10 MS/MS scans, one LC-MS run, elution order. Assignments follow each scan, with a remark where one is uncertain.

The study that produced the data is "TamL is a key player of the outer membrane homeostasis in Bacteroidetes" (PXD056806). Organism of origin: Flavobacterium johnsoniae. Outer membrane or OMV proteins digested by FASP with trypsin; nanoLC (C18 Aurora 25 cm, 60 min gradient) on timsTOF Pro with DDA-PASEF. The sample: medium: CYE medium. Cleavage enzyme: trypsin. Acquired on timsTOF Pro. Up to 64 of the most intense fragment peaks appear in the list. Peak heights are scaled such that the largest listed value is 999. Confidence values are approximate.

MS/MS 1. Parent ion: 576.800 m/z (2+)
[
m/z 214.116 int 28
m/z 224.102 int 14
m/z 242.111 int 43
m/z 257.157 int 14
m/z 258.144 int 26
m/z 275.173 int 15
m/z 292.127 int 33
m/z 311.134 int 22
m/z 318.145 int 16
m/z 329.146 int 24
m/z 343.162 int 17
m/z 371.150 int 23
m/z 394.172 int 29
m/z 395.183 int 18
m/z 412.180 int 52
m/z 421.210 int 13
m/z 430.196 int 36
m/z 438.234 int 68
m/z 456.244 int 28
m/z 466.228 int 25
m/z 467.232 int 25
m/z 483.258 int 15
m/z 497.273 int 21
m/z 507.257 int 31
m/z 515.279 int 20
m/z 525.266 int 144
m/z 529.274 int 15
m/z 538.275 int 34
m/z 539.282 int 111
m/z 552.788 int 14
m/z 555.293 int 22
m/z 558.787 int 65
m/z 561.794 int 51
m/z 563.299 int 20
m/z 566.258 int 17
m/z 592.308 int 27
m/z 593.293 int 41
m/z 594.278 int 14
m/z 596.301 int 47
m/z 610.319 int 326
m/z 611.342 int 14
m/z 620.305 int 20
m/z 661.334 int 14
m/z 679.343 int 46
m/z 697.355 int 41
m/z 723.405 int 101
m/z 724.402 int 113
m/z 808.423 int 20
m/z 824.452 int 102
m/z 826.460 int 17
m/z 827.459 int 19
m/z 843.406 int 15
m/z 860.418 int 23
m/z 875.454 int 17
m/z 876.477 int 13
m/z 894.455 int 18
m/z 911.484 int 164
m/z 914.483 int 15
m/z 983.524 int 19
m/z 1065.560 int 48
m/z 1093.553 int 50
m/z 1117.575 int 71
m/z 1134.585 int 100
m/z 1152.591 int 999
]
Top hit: ST[Dehydrated]ASTIATYQK
Confidence: more likely than not
Not ruled out: S[Dehydrated]TASTIATYQK, less likely
Same sequence; the site is what is uncertain.
Ion assignments (best match): y2 at 275.173, y3 at 438.234, y4 at 539.282, y5 at 610.319, y6 at 723.405, y7 at 824.452, y8 at 911.484, y8^2 at 456.244, y10 at 1065.560, b3 at 242.111, b4 at 329.146, b5 at 430.196, y2-17 at 258.144, y3-17 at 421.210, y5-18 at 592.308, y5-17 at 593.293, y8-17 at 894.455, b3-18 at 224.102, b4-18 at 311.134, b5-18 at 412.180, b6-18 at 525.266, b7-18 at 596.301, b8-18 at 697.355, b9-18 at 860.418, a3 at 214.116, parent at 1152.591, internal YQ at 292.127, internal T[Dehydrated]AST at 343.162

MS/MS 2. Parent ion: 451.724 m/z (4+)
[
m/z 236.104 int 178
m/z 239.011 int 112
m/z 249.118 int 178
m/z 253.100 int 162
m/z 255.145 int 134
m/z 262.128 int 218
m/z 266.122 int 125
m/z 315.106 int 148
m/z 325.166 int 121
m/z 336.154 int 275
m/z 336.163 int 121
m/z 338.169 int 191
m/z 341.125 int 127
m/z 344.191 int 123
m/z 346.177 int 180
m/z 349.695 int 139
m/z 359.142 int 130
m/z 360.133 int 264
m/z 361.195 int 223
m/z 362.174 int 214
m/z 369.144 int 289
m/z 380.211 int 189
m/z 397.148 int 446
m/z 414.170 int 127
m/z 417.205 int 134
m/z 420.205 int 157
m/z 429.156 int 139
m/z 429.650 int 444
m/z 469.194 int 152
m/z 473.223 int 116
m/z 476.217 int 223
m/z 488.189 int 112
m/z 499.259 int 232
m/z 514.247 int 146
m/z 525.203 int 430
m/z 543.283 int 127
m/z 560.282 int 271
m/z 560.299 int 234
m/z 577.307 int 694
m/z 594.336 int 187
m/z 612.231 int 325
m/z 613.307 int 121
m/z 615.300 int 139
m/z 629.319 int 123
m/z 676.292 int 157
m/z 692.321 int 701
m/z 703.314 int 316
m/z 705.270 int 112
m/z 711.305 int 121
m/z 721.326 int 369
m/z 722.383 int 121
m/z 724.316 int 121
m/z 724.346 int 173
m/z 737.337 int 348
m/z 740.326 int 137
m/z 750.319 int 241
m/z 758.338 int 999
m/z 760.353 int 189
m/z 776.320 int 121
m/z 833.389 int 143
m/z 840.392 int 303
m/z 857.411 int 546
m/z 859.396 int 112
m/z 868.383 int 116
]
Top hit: QIHPTC[Carbamidomethyl]IPVSGDHQSK
Confidence: highly likely
Not ruled out: none
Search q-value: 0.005
Ion assignments: y4 at 499.259, y6^2 at 336.163, y7 at 758.338, y8 at 857.411, b5 at 577.307, b6 at 737.337, y3-18 at 344.191, y7-18 at 740.326, y8-17 at 840.392, y8-18^2 at 420.205, b3-18 at 361.195, b5-17 at 560.282, b7-17 at 833.389, b7-17^2 at 417.205, internal SGDH at 397.148

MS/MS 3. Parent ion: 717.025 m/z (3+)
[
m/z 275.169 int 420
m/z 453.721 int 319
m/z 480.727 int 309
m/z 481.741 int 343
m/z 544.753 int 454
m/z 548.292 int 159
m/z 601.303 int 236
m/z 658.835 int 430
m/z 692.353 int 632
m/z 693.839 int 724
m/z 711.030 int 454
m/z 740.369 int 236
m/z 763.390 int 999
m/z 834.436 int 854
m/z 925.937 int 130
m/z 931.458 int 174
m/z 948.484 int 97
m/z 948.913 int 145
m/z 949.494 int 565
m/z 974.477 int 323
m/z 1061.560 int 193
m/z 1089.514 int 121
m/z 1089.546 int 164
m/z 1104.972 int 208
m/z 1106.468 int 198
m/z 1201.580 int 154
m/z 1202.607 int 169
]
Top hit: GQYARPTDAQINAATSQTQK
Confidence: highly likely
Not ruled out: none
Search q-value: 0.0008
Ion assignments: y2 at 275.169, y6 at 692.353, y7 at 763.390, y8 at 834.436, y9 at 948.484, y10 at 1061.560, b9^2 at 480.727, b10^2 at 544.753, b11 at 1201.580, b11^2 at 601.303, b13^2 at 693.839, y9-17 at 931.458, parent-18^3 at 711.030

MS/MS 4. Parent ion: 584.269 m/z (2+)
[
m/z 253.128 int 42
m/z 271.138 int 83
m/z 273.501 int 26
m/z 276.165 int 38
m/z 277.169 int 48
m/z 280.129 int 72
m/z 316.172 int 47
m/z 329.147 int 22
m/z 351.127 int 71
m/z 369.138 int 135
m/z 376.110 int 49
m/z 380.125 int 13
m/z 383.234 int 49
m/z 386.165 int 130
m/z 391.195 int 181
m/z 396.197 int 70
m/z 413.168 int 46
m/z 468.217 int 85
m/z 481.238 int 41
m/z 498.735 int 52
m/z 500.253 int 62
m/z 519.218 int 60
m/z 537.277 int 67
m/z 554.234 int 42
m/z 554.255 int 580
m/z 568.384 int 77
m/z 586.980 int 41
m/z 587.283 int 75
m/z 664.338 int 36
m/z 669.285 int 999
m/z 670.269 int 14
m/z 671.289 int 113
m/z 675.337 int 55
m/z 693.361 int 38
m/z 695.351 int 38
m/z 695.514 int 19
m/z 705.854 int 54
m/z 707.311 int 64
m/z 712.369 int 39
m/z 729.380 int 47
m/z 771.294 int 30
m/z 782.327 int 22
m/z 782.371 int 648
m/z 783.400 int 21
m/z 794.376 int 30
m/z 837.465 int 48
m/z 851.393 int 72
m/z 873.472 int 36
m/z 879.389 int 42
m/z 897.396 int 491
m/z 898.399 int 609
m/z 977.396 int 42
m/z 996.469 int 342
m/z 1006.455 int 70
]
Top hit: GNVDIDYDTR
Confidence: almost certain
Not ruled out: none
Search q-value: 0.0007
Ion assignments: y2 at 276.165, y3 at 391.195, y4 at 554.255, y5 at 669.285, y6 at 782.371, y7 at 897.396, y8 at 996.469, y8^2 at 498.735, b3 at 271.138, b4 at 386.165, y7-18 at 879.389, b3-18 at 253.128, b4-17 at 369.138, b5-18 at 481.238, internal NVD at 329.147

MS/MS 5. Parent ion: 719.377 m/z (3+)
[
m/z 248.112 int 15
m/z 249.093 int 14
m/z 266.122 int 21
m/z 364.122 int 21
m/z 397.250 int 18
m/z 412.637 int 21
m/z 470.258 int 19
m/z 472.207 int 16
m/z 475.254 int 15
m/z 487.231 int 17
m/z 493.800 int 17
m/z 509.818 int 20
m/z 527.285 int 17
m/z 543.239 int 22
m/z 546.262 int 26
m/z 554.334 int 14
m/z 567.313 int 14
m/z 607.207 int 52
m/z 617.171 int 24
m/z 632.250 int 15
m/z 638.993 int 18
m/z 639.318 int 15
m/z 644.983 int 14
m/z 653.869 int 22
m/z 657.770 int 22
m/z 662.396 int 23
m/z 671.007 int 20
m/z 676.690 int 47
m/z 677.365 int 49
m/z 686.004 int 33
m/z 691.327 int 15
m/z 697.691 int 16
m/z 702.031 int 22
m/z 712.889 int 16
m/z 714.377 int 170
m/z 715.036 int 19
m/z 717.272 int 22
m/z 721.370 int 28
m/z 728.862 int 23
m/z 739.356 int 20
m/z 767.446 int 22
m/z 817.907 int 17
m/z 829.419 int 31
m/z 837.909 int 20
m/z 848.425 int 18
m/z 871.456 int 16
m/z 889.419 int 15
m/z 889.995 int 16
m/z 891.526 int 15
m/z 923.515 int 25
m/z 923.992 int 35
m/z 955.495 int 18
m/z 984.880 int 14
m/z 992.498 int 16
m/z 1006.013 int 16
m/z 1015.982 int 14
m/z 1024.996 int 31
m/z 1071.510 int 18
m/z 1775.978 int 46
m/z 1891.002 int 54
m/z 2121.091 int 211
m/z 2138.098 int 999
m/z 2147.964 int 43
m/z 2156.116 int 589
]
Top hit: QHN[Deamidated]QDLINSSKDLTVLTTK
Confidence: about even
Not ruled out: none
Ion assignments: y6 at 662.396, y9^2 at 509.818, y12^2 at 653.869, y16 at 1775.978, y17 at 1891.002, y18^3 at 676.690, b2 at 266.122, b12^2 at 691.327, y18-17^2 at 1006.013, b2-18 at 248.112, b3-17 at 364.122, b5-17 at 607.207, b13-17^2 at 739.356, parent at 2156.116

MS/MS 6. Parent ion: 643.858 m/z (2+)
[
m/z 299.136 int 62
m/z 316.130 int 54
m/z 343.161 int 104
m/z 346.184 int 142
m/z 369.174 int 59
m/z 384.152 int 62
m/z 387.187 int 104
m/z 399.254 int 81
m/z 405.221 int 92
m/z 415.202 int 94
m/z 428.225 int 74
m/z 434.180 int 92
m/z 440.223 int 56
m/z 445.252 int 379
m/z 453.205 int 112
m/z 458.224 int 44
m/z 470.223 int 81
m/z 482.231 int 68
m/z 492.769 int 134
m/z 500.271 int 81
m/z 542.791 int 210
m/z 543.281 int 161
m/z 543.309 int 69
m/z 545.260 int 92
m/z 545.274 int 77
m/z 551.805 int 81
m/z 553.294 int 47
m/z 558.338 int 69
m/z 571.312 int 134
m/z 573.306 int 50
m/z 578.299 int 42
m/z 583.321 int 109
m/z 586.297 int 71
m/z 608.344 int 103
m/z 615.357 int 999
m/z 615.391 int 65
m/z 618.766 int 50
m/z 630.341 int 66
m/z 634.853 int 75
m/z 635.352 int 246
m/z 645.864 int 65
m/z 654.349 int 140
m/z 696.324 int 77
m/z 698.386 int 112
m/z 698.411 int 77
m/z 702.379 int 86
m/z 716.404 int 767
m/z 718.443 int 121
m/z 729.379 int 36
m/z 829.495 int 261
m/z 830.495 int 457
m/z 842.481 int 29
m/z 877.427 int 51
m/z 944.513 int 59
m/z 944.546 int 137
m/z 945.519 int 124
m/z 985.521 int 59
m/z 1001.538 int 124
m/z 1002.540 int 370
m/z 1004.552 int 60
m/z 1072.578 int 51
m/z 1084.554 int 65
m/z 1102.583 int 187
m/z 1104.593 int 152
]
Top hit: ALTGDLTGIVNGR
Confidence: almost certain
Not ruled out: none
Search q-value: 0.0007
Ion assignments: y3 at 346.184, y4 at 445.252, y5 at 558.338, y6 at 615.357, y7 at 716.404, y8 at 829.495, y9 at 944.513, y10 at 1001.538, y11 at 1102.583, y11^2 at 551.805, y12^2 at 608.344, b5 at 458.224, b6 at 571.312, b8 at 729.379, y4-17 at 428.225, y7-18 at 698.386, y11-18^2 at 542.791, y11-17^2 at 543.281, b5-18 at 440.223, b6-18 at 553.294, b7-18 at 654.349, parent-18^2 at 634.853, parent-17^2 at 635.352, internal LTGD at 387.187

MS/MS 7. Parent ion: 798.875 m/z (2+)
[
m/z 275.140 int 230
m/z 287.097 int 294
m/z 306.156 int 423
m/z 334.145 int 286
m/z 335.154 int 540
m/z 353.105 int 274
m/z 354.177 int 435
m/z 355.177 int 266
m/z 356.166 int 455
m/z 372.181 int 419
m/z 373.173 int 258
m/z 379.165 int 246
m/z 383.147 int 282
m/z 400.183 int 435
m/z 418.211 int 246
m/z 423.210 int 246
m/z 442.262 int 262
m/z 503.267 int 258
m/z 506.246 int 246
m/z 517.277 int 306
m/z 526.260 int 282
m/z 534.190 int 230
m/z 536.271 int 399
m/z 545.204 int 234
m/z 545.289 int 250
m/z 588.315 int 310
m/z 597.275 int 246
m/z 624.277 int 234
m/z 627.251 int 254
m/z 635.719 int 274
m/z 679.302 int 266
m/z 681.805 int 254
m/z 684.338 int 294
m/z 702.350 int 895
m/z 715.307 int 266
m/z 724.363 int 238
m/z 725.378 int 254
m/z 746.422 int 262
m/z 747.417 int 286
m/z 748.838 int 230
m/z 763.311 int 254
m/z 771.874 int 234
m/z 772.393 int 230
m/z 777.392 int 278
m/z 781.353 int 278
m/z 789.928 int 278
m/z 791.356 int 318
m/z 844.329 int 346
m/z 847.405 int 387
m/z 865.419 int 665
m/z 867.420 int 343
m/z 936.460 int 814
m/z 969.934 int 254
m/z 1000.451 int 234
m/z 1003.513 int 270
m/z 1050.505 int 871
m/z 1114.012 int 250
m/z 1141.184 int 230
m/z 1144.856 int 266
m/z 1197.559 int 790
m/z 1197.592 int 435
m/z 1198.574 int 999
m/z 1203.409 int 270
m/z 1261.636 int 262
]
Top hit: NN[Deamidated]GIFNAYNAVENR
Confidence: highly likely
Not ruled out: N[Deamidated]NGIFNAYNAVENR, less likely
Same sequence; the site is what is uncertain.
Ion assignments (best match): y3 at 418.211, y4 at 517.277, y5 at 588.315, y6 at 702.350, y7 at 865.419, y8 at 936.460, y9 at 1050.505, y10 at 1197.559, y12^2 at 684.338, b3 at 287.097, b4 at 400.183, y7-18 at 847.405, b7-17 at 715.307

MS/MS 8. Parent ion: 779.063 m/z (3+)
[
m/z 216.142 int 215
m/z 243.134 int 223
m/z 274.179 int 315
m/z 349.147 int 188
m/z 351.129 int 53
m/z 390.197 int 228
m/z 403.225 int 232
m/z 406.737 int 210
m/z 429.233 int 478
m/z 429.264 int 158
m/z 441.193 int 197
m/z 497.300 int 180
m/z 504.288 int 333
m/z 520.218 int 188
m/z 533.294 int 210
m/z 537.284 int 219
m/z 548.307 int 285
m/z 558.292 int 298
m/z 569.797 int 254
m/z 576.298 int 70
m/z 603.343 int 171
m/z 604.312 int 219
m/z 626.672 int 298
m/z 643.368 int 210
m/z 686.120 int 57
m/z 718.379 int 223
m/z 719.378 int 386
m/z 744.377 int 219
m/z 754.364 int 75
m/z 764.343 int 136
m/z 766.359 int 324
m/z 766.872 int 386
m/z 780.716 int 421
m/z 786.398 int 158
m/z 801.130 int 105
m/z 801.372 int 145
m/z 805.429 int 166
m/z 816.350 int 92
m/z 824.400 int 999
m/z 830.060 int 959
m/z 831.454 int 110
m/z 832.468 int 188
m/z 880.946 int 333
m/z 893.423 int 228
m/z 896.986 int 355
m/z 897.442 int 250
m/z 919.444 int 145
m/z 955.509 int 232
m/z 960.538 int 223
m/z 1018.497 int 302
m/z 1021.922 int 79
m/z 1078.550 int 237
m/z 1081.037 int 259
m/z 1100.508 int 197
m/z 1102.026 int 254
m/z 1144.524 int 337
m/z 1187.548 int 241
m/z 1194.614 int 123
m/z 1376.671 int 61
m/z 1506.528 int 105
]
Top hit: SVIEFLNN[Deamidated]KSENQIDSLEVR
Confidence: about even
Not ruled out: SVIEFLNNKSEN[Deamidated]QIDSLEVR, about even; SVIEFLN[Deamidated]NKSENQIDSLEVR, less likely
Same sequence; the site is what is uncertain.
Ion assignments (best match): y3 at 403.225, y5 at 603.343, y6 at 718.379, y7 at 831.454, y9^2 at 537.284, y13^2 at 766.872, y17^2 at 1018.497, b4 at 429.233, b5 at 576.298, b12 at 1376.671, b19^2 at 1081.037, b5-18 at 558.292, b7-17 at 786.398, a5 at 548.307

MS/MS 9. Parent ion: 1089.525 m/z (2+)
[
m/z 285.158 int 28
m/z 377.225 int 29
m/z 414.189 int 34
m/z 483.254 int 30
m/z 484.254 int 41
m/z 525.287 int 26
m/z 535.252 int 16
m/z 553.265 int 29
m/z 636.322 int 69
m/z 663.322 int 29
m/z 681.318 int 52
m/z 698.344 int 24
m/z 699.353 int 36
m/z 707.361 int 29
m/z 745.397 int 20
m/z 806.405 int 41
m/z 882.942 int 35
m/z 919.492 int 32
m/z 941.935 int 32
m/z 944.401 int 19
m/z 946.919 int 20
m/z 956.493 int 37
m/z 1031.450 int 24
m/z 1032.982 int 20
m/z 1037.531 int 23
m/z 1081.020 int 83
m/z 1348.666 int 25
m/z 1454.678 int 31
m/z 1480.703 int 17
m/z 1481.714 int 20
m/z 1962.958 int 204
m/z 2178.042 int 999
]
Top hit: QSPTGVQMN[Deamidated]SIDLTDVNVMK
Confidence: more likely than not
Not ruled out: none
Ion assignments: y3 at 377.225, y7 at 806.405, y8 at 919.492, y13 at 1480.703, y16^2 at 882.942, y18 at 1962.958, b7 at 698.344, b9 at 944.401, b10 at 1031.450, b6-17 at 553.265, b7-17 at 681.318, a3 at 285.158, parent-17^2 at 1081.020, parent at 2178.042, internal PTGVQ at 483.254, y13 13C at 1481.714

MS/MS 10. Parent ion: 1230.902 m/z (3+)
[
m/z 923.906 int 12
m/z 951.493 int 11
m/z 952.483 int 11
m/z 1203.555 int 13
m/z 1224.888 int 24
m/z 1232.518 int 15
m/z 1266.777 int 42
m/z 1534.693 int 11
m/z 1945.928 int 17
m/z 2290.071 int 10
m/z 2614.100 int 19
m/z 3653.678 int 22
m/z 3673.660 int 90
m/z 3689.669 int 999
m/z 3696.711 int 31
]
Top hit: LNFTFTVQKPEYDNFTGTN[Deamidated]ADGSTFDFNGNTAR
Confidence: less likely
Not ruled out: LNFTFTVQKPEYDNFTGTNADGSTFDFN[Deamidated]GNTAR, less likely; LNFTFTVQKPEYDNFTGTNADGSTFDFNGNTAR with an M+1 precursor, less likely
Ion assignments (best match): y18^2 at 923.906, y28^2 at 1534.693, b8 at 951.493, b16 at 1945.928, b20 at 2290.071, parent-18^3 at 1224.888